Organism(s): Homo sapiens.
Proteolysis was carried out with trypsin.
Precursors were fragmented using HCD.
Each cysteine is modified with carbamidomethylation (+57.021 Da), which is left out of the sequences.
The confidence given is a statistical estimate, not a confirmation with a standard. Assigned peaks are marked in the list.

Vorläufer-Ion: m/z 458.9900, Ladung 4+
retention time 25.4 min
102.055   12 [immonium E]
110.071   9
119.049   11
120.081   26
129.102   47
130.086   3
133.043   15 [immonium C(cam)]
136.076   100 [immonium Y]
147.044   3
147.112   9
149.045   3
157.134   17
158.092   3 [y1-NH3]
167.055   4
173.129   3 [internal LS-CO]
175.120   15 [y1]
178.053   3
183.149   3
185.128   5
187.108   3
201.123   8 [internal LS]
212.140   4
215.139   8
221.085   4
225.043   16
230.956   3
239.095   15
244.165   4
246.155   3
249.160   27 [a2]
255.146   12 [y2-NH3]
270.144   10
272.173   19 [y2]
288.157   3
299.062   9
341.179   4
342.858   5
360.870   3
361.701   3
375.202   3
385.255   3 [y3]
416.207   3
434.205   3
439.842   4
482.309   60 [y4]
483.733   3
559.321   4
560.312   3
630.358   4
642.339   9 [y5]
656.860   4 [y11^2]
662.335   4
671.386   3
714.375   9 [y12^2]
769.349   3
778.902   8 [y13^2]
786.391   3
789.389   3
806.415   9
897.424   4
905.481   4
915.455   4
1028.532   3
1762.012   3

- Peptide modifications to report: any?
  None to report.

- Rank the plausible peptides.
  YIEDERLSGKCPLPR [99%]

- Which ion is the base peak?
  m/z 136.076: immonium Y, the immonium ion of tyrosine.

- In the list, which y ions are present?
  y1, y2, y3, y4, y5, y11, y12 and y13.

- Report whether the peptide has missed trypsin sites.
  2 found, after R6 and K10.

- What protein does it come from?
  Protein MON2 homolog (MON2, Q7Z3U7), residues 1622 to 1636.